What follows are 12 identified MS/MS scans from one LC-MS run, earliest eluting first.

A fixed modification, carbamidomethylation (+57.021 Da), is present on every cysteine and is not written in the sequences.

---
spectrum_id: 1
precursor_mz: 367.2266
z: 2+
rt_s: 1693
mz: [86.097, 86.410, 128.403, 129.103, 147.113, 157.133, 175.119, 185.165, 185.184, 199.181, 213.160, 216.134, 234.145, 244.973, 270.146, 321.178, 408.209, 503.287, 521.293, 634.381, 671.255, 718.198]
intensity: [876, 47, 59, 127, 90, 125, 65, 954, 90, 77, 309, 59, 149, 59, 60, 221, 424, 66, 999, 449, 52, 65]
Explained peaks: {"y1 +K": 147.11, "y2 +S": 234.15, "y3 +S": 321.18, "y4 +S": 408.21, "y5 +L": 521.29, "y6 +L": 634.38, "b2 +VL": 213.16, "y1-H2O": 129.10, "y2-H2O": 216.13, "y5-H2O": 503.29, "a2": 185.17, "Imm-L/I": 86.10}
ID: VLLSSSK
Confidence in the match: very high, 98%
Elemental formula: C32H60N8O11
Residues the ladder does not order: none

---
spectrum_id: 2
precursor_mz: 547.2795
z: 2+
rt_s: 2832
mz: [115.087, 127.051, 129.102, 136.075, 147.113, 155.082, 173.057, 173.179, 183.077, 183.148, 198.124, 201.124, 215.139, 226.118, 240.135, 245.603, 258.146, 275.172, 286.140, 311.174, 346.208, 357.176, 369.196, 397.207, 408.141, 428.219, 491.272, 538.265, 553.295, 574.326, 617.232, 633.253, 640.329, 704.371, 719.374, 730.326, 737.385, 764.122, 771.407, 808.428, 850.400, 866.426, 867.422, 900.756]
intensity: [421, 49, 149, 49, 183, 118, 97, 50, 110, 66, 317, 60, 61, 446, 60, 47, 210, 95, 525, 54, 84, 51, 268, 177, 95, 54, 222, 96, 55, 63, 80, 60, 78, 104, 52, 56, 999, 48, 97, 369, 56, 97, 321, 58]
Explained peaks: {"y1 +K": 147.11, "y3 +SY": 397.21, "y5 +GV": 553.30, "y6 +S": 640.33, "y7 +P": 737.39, "y7(2+)": 369.20, "y8 +A": 808.43, "b2 +GD": 173.06, "b3 +I": 286.14, "b4 +A": 357.18, "y1-H2O": 129.10, "y7-H2O": 719.37, "a3": 258.15, "parent-H2O(2+)": 538.27, "Imm-Y": 136.08}
ID: GDIAPSGVSYK
Confidence in the match: very high, 99%
Elemental formula: C48H76N12O17
Residues the ladder does not order: G1-D2, G7-V8, S9-Y10

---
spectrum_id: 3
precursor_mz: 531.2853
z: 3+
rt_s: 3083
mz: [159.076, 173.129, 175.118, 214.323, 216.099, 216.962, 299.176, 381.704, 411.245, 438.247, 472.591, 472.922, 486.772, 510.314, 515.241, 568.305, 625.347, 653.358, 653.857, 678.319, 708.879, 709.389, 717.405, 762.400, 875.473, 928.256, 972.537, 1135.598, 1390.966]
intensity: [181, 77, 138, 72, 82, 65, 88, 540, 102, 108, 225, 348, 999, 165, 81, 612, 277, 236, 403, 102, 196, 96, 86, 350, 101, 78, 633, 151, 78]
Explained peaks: {"y1 +R": 175.12, "y3 +HV": 411.25, "y4 +V": 510.31, "y5 +D": 625.35, "y6 +H": 762.40, "y6(2+)": 381.70, "y7 +L": 875.47, "y7(2+)": 438.25, "y8 +P": 972.54, "y8(2+)": 486.77, "y9 +Y": 1135.60, "y9(2+)": 568.31, "y11(2+) +GI": 653.36, "b2 +AS": 159.08, "y12-NH3(2+)": 708.88, "SQ internal": 216.10}
ID: ASQGIYPLHDVHVR
Confidence in the match: very high, 99%
Elemental formula: C71H110N22O20
Residues the ladder does not order: A1-S2, G4-I5, H12-V13

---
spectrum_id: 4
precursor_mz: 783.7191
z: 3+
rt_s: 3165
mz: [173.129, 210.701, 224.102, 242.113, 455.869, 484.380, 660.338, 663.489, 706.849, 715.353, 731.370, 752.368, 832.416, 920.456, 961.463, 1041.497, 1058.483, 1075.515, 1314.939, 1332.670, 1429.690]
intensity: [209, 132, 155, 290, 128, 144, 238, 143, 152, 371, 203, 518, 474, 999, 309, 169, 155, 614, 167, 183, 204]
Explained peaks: {"y5": 660.34, "y6 +A": 731.37, "y7 +T": 832.42, "y8 +E": 961.46, "y9 +N": 1075.52, "y13": 1429.69, "y13(2+)": 715.35, "b8": 752.37, "b10 +PA": 920.46, "y9-NH3": 1058.48, "y13-NH3(2+)": 706.85, "a2": 173.13, "PGS-H2O internal": 224.10, "PGS internal": 242.11}
ID: TVQSHAGAPAPGSLNETAQEVER
Confidence in the match: high, 90%
Elemental formula: C97H157N31O37
Residues the ladder does not order: T1-A8, P9-A10, P11-L14, Q19-R23

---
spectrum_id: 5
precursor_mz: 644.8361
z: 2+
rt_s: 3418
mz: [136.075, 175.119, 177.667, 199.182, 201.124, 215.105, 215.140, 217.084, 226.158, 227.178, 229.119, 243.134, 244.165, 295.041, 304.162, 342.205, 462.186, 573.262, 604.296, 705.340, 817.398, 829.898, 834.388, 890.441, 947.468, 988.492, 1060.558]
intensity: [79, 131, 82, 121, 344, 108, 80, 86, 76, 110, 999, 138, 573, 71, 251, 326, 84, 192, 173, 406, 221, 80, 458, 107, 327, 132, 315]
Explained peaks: {"y2 +PK": 244.17, "y6": 604.30, "y7 +T": 705.34, "y8 +E": 834.39, "y9 +L": 947.47, "y10 +L": 1060.56, "b2 +VE": 229.12, "b3 +L": 342.21, "y2-H2O": 226.16, "a2": 201.12, "LL-CO internal": 199.18, "EL-CO internal": 215.14, "LL internal": 227.18, "EL internal": 243.13}
ID: VELLETGTSDPK
Confidence in the match: very high, 99%
Elemental formula: C55H93N13O22
Residues the ladder does not order: V1-E2, G7-D10, P11-K12

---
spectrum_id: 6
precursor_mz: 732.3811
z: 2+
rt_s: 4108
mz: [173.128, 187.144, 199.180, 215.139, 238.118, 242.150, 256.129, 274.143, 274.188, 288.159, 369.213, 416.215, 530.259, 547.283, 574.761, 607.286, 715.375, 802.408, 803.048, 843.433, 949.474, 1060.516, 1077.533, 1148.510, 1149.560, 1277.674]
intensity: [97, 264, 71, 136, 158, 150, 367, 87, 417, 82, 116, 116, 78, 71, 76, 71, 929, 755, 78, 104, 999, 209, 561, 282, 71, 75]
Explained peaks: {"y2 +VR": 274.19, "y5 +GTD": 547.28, "y7 +PA": 715.38, "y8 +S": 802.41, "y9 +F": 949.47, "y10 +Q": 1077.53, "b3 +VSS": 274.14, "y5-NH3": 530.26, "y10-NH3": 1060.52, "b3-H2O": 256.13, "b4-H2O": 369.21, "LQ internal": 242.15, "SSLQ internal": 416.22}
ID: VSSLQFSPAGTDVR
Confidence in the match: very high, 99%
Elemental formula: C63H102N18O22
Residues the ladder does not order: V1-S3, P8-A9, G10-D12, V13-R14

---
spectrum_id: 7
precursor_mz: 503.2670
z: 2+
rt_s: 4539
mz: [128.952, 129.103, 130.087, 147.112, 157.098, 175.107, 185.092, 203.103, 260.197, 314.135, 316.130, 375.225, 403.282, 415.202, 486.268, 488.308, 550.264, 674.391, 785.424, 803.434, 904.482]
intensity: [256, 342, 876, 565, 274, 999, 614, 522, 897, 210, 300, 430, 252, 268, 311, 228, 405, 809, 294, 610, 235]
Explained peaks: {"y1 +K": 147.11, "y2 +L": 260.20, "y3 +D": 375.23, "y4 +I": 488.31, "y5 +W": 674.39, "y6 +E": 803.43, "y7 +T": 904.48, "b2 +TT": 203.10, "y1-H2O": 129.10, "y1-NH3": 130.09, "y6-H2O": 785.42, "b2-H2O": 185.09, "b3-H2O": 314.14, "a2": 175.11, "EW internal": 316.13}
ID: TTEWIDLK
Confidence in the match: very high, 99%
Elemental formula: C46H72N10O15
Residues the ladder does not order: none

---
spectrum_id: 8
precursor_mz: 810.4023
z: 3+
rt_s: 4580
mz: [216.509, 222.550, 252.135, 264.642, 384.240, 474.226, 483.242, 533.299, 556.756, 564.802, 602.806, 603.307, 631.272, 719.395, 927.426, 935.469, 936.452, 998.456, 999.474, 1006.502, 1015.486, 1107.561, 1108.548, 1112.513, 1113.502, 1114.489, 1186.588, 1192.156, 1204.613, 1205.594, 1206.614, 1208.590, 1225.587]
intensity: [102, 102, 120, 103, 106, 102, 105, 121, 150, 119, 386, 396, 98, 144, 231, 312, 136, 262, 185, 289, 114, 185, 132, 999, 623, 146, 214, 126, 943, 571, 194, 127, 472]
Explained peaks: {"y5": 533.30, "y7 +SV": 719.40, "y9 +SE": 935.47, "y10 +A": 1006.50, "y11 +T": 1107.56, "y12 +P": 1204.61, "y12(2+)": 602.81, "b8": 927.43, "b9 +A": 998.46, "b10 +N": 1112.51, "b10(2+)": 556.76, "b11 +L": 1225.59, "y12-H2O": 1186.59, "y12(2+) M+1": 603.31}
ID: VEEHPYTAANLPTASESVLDSAK
Confidence in the match: high, 90%
Elemental formula: C105H165N27O39
Residues the ladder does not order: V1-A8, S15-E16, S17-V18, L19-K23

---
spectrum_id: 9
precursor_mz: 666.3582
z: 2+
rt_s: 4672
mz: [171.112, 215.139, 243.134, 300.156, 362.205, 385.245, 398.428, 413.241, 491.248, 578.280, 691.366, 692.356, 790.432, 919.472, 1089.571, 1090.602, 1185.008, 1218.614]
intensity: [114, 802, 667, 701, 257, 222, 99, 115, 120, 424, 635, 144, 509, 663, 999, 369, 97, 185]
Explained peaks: {"y3 +SQK": 362.21, "y4 +E": 491.25, "y5 +S": 578.28, "y6 +L": 691.37, "y7 +V": 790.43, "y8 +E": 919.47, "y10 +GL": 1089.57, "y11 +E": 1218.61, "b2 +LE": 243.13, "b3 +G": 300.16, "b4 +L": 413.24, "a2": 215.14, "a4": 385.25, "GL internal": 171.11}
ID: LEGLEVLSESQK
Confidence in the match: very high, 99%
Elemental formula: C57H98N14O22
Residues the ladder does not order: S10-K12

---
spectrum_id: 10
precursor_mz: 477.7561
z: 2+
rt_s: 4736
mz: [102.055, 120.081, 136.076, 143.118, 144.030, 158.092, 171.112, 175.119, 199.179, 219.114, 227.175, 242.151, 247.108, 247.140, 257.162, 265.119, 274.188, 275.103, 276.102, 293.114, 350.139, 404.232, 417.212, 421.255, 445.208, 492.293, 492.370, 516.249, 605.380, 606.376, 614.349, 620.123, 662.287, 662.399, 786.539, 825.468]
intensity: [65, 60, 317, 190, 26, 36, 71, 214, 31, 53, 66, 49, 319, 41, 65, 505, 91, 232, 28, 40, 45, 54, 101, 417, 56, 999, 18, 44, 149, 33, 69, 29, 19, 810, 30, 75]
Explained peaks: {"y1 +R": 175.12, "y2 +V": 274.19, "y3 +F": 421.26, "y4 +A": 492.29, "y5 +L": 605.38, "y6 +G": 662.40, "y7 +Y": 825.47, "b2 +EY": 293.11, "b3 +G": 350.14, "y1-NH3": 158.09, "y2-NH3": 257.16, "y3-NH3": 404.23, "b2-H2O": 275.10, "b4-H2O": 445.21, "b5-H2O": 516.25, "a1": 102.06, "a2": 265.12, "GL-CO internal": 143.12, "GL internal": 171.11, "AF internal": 219.11, "GLA internal": 242.15, "Imm-F": 120.08, "Imm-Y": 136.08}
ID: EYGLAFVR
Confidence in the match: very high, 99%
Elemental formula: C45H67N11O12
Residues the ladder does not order: none

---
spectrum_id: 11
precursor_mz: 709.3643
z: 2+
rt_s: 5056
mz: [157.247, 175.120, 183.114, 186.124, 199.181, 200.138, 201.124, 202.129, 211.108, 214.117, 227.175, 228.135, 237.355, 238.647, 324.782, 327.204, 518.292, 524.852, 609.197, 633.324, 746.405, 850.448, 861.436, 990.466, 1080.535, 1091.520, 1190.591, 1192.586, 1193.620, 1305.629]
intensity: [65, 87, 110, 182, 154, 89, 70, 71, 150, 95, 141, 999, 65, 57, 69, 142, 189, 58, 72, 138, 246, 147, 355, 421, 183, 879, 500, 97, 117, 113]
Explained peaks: {"y1 +R": 175.12, "y4 +TLE": 518.29, "y5 +D": 633.32, "y6 +L": 746.41, "y7 +D": 861.44, "y8 +E": 990.47, "y9 +T": 1091.52, "y10 +V": 1190.59, "b2 +IN": 228.14, "b3 +V": 327.20, "b2-NH3": 211.11, "a2": 200.14, "VT-H2O internal": 183.11, "NV-CO internal": 186.12, "VT internal": 201.12, "NV internal": 214.12}
ID: INVTEDLDTLER
Confidence in the match: very high, 99%
Elemental formula: C59H100N16O24
Residues the ladder does not order: I1-N2, T9-E11

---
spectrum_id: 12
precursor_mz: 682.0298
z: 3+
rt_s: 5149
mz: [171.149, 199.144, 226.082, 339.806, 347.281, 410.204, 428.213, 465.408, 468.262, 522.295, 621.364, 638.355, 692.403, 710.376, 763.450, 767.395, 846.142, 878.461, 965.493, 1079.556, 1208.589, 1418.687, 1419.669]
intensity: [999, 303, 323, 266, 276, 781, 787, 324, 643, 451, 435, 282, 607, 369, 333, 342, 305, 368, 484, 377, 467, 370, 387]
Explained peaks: {"y4": 522.30, "y5 +V": 621.36, "y6 +A": 692.40, "y7 +A": 763.45, "y8 +D": 878.46, "y9 +S": 965.49, "y11 +EN": 1208.59, "b2 +VV": 199.14, "b11": 1079.56, "a2": 171.15, "PGTAT internal": 428.21}
ID: VVPGTATPIENSDAAVEFVK
Confidence in the match: high, 90%
Elemental formula: C91H146N22O31
Residues the ladder does not order: P3-I9, E10-N11, E17-K20

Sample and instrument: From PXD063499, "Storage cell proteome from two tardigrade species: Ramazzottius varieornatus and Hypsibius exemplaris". Species in the dataset: Ramazzottius varieornatus and Hypsibius exemplaris. The sample: material: storage cells; treatment: starved 48 h. The protease here was trypsin. Recorded with HCD fragmentation (instrument: Orbitrap Exploris 480).